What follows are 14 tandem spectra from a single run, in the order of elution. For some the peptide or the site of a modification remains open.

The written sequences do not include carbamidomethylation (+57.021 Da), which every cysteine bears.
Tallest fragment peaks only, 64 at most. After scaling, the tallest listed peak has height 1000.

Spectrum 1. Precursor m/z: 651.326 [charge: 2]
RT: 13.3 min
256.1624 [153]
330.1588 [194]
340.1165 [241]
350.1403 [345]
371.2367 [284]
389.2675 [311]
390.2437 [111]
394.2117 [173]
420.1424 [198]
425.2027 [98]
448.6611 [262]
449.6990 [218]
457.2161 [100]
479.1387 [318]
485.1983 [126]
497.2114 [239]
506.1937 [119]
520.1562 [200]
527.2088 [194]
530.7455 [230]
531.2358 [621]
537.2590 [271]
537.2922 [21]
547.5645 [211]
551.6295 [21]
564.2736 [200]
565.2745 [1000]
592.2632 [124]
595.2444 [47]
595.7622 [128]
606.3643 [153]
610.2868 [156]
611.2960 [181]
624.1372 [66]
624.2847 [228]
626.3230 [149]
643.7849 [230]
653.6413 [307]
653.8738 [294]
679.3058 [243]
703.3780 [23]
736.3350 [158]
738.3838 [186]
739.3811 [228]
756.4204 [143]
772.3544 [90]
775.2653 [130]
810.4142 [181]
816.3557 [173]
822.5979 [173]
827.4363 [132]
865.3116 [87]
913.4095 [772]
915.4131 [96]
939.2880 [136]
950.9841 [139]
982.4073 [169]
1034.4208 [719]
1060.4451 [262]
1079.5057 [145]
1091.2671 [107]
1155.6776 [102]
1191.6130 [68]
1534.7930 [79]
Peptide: KLFPHDPYER
Probability correct: 90%
Also possible: none close
Elemental formula: C61H88N16O16; Backbone bonds with an ion: 5 of 9
Peak identities: 371.24 b3-H2O, 457.22 y7 2+, 530.75 y8 2+, 564.27 y4, 679.31 y5, 738.38 b6, 816.36 y6, 913.41 y7

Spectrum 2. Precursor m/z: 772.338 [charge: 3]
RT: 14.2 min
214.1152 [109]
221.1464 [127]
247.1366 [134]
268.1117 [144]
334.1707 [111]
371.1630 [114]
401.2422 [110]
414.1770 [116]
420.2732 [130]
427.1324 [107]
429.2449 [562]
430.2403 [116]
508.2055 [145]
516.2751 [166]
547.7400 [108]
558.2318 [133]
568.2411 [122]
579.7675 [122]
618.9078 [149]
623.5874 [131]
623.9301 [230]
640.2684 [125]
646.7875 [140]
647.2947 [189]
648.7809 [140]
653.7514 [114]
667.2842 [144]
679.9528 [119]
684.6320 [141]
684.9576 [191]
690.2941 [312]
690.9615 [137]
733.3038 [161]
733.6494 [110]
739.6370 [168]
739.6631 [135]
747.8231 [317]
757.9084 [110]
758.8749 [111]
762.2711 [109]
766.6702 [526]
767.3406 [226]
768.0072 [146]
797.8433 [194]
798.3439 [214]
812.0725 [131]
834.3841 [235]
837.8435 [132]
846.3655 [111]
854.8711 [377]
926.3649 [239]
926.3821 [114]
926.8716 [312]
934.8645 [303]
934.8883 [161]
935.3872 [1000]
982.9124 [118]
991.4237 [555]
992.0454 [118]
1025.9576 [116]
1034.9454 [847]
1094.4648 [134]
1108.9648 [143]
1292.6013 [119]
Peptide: VFSLCNTSNPTSSSPAHKDEH
Probability correct: 90%
Also possible: none close
Elemental formula: C96H147N29O36S; Backbone bonds with an ion: 7 of 20
Peak identities: 247.14 b2, 334.17 b3, 429.24 b4-H2O, 547.74 y10 2+, 646.79 y12 2+, 647.29 y5-H2O, 690.29 y19 3+, 766.67 p-NH3 3+, 797.84 y15 2+, 798.34 y15 2+ 13C, 846.37 y16-NH3 2+, 854.87 y16 2+, 926.38 y17-NH3 2+, 934.89 y17 2+, 982.91 y18-NH3 2+, 991.42 y18 2+, 1025.96 y19-H2O 2+, 1034.95 y19 2+, 1094.46 y10, 1292.60 y12

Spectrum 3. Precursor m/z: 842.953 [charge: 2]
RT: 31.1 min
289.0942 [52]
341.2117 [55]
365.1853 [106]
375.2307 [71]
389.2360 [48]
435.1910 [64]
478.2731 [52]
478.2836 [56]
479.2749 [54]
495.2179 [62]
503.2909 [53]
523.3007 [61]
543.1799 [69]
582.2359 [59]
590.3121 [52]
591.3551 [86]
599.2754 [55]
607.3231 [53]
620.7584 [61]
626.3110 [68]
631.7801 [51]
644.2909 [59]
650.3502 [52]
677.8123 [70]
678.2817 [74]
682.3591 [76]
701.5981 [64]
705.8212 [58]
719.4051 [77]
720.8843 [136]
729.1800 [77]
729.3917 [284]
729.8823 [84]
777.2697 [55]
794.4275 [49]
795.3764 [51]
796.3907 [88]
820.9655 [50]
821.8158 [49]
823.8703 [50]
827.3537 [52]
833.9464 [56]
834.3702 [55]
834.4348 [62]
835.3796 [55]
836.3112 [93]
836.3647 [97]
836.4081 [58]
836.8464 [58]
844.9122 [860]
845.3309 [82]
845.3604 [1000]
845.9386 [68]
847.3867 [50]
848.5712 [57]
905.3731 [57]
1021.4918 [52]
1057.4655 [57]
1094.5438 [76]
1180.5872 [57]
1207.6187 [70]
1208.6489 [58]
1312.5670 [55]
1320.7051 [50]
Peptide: VQHLLQNTFTQISR
Probability correct: 90%
Also possible: none close
Elemental formula: C74H121N23O22; Backbone bonds with an ion: 7 of 13
Peak identities: 365.19 b3, 375.23 y3, 478.27 b4, 503.29 y4, 591.36 b5, 719.41 b6, 720.88 y12-NH3 2+, 729.39 y12 2+, 833.95 p-H2O 2+, 834.43 p-NH3 2+, 1094.54 y9, 1207.62 y10, 1320.71 y11

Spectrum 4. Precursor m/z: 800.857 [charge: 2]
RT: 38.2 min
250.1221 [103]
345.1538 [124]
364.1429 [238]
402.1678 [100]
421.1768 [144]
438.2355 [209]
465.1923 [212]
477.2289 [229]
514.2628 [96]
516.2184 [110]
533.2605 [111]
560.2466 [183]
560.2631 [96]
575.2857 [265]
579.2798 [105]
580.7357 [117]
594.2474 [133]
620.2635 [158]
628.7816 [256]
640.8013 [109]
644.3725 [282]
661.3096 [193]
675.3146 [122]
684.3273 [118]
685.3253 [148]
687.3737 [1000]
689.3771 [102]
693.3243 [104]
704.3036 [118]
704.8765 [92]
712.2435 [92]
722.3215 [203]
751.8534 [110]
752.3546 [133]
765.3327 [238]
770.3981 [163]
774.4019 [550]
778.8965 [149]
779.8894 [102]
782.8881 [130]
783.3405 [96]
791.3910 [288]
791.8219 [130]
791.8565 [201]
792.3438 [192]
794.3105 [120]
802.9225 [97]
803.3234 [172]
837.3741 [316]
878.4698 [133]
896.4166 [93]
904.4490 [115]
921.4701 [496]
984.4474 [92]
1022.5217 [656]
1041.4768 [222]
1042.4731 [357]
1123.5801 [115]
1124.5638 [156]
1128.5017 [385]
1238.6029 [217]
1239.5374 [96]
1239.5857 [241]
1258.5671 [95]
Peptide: GTWQSGFFDHGSFK
Probability correct: 99%
Also possible: none close
Elemental formula: C75H97N19O21; Backbone bonds with an ion: 7 of 13
Peak identities: 345.15 b3, 438.24 y4, 560.25 b5, 575.29 y5, 620.26 y11-NH3 2+, 628.78 y11 2+, 791.86 p-H2O 2+, 792.34 p-NH3 2+, 837.37 y7, 984.45 y8, 1041.48 y9, 1128.50 y10, 1239.54 y11-NH3

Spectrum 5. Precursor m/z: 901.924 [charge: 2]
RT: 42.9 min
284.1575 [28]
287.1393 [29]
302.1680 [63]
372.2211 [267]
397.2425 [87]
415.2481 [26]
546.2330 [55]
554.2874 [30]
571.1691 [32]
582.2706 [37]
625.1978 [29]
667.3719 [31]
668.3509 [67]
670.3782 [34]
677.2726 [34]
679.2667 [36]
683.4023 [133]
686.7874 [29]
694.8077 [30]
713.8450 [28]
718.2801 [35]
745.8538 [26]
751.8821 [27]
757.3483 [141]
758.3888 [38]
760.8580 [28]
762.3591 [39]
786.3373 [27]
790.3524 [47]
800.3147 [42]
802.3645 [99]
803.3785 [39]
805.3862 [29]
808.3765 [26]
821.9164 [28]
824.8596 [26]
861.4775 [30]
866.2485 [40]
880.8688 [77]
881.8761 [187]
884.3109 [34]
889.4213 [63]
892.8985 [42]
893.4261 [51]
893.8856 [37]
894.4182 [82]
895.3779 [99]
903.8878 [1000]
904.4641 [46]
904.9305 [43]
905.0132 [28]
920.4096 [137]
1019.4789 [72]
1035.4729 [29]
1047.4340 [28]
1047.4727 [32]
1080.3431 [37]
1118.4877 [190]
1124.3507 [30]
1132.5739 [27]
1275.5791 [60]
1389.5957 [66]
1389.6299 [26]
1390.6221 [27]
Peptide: SLTINGVADEDALAEER
Probability correct: 90%
Also possible: none close
Elemental formula: C74H123N21O31; Backbone bonds with an ion: 5 of 16
Peak identities: 284.16 b3-H2O, 287.14 y2-NH3, 302.17 b3, 397.24 b4-H2O, 415.25 b4, 667.37 b7-H2O, 668.35 b7-NH3, 694.81 y13 2+, 803.38 y7, 893.43 p-NH3 2+, 1047.43 y9, 1118.49 y10

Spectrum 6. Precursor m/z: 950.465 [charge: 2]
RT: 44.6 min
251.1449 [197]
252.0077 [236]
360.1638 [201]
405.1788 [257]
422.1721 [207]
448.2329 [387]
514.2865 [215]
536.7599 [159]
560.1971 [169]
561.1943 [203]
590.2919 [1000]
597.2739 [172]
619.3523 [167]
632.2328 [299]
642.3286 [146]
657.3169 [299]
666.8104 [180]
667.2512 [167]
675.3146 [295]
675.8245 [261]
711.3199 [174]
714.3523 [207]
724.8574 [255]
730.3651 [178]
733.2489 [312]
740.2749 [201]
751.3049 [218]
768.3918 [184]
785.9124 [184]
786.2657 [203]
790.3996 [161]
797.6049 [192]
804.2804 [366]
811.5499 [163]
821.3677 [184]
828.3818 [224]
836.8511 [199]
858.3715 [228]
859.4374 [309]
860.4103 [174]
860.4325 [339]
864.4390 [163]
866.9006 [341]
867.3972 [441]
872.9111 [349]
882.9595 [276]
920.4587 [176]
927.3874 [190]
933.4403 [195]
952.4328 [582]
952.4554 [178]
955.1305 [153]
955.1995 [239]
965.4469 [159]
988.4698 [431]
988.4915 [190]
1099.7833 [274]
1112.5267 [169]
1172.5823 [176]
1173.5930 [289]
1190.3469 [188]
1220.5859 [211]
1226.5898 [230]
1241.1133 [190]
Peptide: [Gln->pyro-Glu]-QVLEHLSQQSESQYLK
Probability correct: 50%
Also possible: RQALEEANAELAEAQEK (prob. 5%)
Another sequence also explains some of the peaks.
Peak identities for the first candidate: 590.29 b5, 666.81 b12-NH3 2+, 675.31 b12 2+, 790.40 b7, 965.45 y8-NH3

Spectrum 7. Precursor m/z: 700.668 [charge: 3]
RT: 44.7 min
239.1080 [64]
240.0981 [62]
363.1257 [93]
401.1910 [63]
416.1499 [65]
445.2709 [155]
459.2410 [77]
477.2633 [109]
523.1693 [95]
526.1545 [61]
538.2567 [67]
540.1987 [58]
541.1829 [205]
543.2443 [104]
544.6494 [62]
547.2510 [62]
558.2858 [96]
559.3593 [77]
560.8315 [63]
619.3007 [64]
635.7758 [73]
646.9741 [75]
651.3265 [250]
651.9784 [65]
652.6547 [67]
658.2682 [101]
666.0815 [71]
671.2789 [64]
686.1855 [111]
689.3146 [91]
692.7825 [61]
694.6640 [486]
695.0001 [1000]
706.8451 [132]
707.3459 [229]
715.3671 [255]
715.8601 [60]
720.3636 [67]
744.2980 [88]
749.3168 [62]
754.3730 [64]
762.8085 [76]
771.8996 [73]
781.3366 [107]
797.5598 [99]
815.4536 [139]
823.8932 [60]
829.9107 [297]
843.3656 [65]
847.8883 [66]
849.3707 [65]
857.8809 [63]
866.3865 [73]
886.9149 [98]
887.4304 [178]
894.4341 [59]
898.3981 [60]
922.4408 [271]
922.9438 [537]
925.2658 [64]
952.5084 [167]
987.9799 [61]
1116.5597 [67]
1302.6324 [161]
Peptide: QQADDLQWYHQELGQLK
Probability correct: 99%
Also possible: none close
Elemental formula: C93H138N26O30; Backbone bonds with an ion: 8 of 16
Peak identities: 239.11 b2-H2O, 240.10 b2-NH3, 445.27 y4, 540.20 b5-H2O, 541.18 b5-NH3, 558.29 y9 2+, 651.33 y10 2+, 694.66 p-H2O 3+, 695.00 p-NH3 3+, 706.85 y11-NH3 2+, 771.90 y12 2+, 781.34 b7-H2O, 815.45 y7, 886.91 y14 2+, 922.44 y15 2+, 922.94 y15 2+ 13C, 952.51 y8

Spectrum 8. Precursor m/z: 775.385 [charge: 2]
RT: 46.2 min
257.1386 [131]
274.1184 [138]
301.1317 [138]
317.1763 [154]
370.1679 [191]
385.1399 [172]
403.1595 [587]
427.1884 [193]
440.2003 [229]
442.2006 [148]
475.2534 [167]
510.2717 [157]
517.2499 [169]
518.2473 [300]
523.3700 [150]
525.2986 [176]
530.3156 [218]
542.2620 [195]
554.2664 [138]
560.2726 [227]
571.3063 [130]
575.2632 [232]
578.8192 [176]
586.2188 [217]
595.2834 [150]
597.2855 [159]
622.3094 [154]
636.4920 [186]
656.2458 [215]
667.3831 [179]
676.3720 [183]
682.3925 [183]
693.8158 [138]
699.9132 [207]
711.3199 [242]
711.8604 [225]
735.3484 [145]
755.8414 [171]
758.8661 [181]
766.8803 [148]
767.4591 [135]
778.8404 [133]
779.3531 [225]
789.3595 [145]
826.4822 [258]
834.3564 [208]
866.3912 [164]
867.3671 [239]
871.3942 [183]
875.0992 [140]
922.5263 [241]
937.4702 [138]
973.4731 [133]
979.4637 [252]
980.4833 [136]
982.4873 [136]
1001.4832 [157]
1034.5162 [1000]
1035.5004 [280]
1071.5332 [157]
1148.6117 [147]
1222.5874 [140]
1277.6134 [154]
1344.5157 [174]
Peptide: LQSELLSSGLEDMK
Probability correct: 60%
Also possible: none close
Peak identities: 571.31 b5, 766.88 p-NH3 2+, 779.35 y7, 866.39 y8, 979.46 y9

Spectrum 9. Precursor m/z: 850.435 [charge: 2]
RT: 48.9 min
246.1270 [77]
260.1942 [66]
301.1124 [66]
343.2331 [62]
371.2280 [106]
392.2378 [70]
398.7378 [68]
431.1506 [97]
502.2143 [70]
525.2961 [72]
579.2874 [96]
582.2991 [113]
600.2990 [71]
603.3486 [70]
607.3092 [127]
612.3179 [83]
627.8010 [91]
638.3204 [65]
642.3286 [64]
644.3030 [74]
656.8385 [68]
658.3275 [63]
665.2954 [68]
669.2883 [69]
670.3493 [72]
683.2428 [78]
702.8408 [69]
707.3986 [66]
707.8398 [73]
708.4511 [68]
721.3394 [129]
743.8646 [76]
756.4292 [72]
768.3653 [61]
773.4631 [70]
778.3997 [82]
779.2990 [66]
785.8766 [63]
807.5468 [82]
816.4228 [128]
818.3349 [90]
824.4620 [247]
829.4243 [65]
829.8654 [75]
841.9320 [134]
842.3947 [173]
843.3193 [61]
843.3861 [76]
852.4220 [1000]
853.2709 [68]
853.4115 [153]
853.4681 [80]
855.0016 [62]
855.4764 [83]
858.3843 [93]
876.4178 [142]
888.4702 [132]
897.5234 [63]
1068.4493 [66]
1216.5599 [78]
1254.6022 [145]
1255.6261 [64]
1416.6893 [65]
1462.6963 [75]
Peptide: ITQRPEVWEDWLK
Probability correct: 90%
Also possible: none close
Elemental formula: C79H118N20O22; Backbone bonds with an ion: 3 of 12
Peak identities: 260.19 y2, 627.80 b10 2+, 824.46 b7, 841.93 p-NH3 2+, 876.42 y6, 1254.60 b10

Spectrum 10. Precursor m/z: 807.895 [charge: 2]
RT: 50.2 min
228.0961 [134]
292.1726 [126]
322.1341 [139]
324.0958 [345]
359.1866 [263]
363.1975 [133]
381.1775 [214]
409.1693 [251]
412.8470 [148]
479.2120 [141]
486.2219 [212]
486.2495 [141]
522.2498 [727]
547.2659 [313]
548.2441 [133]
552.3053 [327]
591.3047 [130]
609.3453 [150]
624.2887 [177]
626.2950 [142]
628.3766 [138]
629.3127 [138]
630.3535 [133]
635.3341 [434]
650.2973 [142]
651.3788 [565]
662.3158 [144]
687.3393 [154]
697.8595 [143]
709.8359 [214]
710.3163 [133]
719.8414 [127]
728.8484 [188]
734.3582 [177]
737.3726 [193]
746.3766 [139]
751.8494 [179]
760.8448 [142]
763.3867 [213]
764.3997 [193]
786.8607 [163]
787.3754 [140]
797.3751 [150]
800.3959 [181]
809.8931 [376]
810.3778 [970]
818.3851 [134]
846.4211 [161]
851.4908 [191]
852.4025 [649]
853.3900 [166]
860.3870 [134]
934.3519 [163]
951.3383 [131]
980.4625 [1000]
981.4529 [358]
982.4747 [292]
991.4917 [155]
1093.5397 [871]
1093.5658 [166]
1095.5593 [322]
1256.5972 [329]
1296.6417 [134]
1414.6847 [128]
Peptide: ISSAYLQDIENAYK
Probability correct: 99%
Also possible: none close
Elemental formula: C72H111N17O25; Backbone bonds with an ion: 7 of 13
Peak identities: 322.13 int SAY, 359.19 b4, 363.20 y3-H2O, 409.17 int SSAY, 522.25 b5, 547.27 y9 2+, 624.29 y5, 635.33 b6, 737.37 y6, 746.38 b7-NH3, 763.39 b7, 852.40 y7, 860.39 b8-H2O, 980.46 y8, 991.49 b9, 1093.54 y9, 1256.60 y10, 1414.68 y12

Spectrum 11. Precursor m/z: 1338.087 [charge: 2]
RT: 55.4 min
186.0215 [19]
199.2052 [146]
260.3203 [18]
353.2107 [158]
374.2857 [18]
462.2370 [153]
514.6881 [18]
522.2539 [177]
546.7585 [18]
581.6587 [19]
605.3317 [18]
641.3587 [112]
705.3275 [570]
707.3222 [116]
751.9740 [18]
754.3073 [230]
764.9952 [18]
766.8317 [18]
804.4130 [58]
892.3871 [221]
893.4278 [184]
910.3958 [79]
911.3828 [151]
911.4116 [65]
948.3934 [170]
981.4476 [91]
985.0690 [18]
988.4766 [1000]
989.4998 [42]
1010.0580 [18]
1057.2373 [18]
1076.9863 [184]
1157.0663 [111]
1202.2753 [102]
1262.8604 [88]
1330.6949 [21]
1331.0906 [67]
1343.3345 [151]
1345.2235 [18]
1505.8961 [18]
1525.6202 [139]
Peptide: GSSLIYCEANNEWYPSVPSCVSR
Probability correct: 60%
Also possible: none close
Peak identities: 705.33 y6, 804.41 y7, 892.39 b8-H2O, 910.40 b8, 981.45 b9, 988.48 y9

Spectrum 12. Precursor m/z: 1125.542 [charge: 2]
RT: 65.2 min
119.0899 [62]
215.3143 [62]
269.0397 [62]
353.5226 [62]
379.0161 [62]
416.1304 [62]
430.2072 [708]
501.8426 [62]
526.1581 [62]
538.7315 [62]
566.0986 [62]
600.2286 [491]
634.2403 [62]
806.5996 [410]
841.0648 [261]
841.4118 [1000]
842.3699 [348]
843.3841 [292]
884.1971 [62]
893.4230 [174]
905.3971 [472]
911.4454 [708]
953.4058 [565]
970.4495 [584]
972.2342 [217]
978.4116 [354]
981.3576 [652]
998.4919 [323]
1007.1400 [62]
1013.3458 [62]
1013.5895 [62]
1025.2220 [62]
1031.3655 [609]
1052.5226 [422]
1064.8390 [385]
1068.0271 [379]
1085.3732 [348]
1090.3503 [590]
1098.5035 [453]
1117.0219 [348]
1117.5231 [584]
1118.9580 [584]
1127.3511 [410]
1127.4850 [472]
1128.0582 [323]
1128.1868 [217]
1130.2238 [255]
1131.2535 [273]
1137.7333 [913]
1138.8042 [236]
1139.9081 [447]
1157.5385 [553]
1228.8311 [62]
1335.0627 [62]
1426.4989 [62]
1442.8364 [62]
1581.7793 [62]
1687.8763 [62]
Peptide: DWKPWEPLVEEPPADQWK
Probability correct: 90%
Also possible: none close
Elemental formula: C107H148N24O30; Backbone bonds with an ion: 6 of 17
Peak identities: 430.21 b3, 841.41 y7, 842.37 b6, 970.45 y8, 1052.52 b8, 1068.03 y17 2+, 1117.02 p-NH3 2+, 1117.52 p-NH3 2+ 13C

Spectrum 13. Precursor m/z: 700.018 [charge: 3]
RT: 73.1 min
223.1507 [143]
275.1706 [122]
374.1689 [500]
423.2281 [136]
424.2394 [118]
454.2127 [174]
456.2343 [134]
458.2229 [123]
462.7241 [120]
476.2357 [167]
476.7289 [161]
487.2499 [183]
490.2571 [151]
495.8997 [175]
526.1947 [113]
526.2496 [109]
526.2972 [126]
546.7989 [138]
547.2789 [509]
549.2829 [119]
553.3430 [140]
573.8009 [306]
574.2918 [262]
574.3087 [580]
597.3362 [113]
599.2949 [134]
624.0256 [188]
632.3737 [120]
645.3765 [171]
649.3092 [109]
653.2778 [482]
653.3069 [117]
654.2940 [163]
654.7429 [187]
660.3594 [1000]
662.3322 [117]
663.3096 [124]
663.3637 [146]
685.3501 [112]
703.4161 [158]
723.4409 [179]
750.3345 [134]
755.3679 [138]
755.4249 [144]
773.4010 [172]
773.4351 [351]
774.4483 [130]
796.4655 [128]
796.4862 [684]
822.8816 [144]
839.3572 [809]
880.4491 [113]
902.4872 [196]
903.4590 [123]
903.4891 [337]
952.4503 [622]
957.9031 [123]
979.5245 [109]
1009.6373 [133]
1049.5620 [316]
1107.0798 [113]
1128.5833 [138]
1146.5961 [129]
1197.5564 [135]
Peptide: EALHSDWLPFELLASGGQK
Probability correct: 99%
Also possible: none close
Elemental formula: C96H144N24O29; Backbone bonds with an ion: 10 of 18
Peak identities: 275.17 y2, 374.17 int PFE, 476.24 y5, 476.73 b8 2+, 487.25 int LPFE, 547.28 y6, 573.80 y11 2+, 653.28 b6, 654.29 b11-H2O 2+, 660.36 y7, 663.31 b11 2+, 755.42 y8-H2O, 773.44 y8, 839.36 b7, 902.49 y9, 903.46 b17-H2O 2+, 952.45 b8, 1049.56 y10, 1128.58 y11-H2O, 1146.60 y11

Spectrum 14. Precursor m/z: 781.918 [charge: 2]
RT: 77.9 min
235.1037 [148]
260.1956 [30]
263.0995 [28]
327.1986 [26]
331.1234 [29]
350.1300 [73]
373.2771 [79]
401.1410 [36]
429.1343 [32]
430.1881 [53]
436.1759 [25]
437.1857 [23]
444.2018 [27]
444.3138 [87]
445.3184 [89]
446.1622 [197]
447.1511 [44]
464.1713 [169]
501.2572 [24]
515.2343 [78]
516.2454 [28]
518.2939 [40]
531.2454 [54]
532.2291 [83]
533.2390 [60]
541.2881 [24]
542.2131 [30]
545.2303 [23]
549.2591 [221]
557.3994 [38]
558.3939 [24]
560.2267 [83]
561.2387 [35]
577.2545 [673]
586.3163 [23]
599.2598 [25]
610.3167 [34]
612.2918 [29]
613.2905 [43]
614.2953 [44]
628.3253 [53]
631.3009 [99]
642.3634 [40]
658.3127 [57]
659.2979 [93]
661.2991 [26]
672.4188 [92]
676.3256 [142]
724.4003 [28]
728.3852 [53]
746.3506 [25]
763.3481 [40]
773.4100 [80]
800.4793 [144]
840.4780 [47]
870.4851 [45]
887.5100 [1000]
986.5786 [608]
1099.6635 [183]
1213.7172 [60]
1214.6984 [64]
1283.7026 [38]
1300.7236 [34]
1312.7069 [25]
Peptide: DFSNLVSQDIALLK
Probability correct: 99%
Also possible: none close
Elemental formula: C70H115N17O23; Backbone bonds with an ion: 12 of 13
Peak identities: 235.10 a2, 260.20 y2, 263.10 b2, 327.20 int NLV, 331.12 int SQD, 350.13 b3, 373.28 y3, 430.19 int VSQD, 436.18 a4, 444.20 int SQDI, 444.31 y4, 446.16 b4-H2O, 447.15 b4-NH3, 464.17 b4, 549.26 a5, 557.40 y5, 560.23 b5-NH3, 577.25 b5, 642.36 y12-NH3 2+, 658.31 b6-H2O, 659.30 b6-NH3, 672.42 y6, 676.33 b6, 724.40 y13 2+, 763.35 b7, 773.41 p-NH3 2+, 800.48 y7, 870.49 y8-NH3, 887.51 y8, 986.58 y9, 1099.66 y10, 1213.72 y11, 1283.70 y12-NH3, 1300.72 y12

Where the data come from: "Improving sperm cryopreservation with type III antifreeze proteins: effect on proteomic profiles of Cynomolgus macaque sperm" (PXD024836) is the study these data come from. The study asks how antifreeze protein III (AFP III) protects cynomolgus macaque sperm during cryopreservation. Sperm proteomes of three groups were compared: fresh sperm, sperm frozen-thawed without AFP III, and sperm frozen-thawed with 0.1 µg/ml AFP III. Sample conditions: organism: Macaca fascicularis; material: sperm. Proteolysis was carried out with trypsin. Source instrument: timsTOF Pro.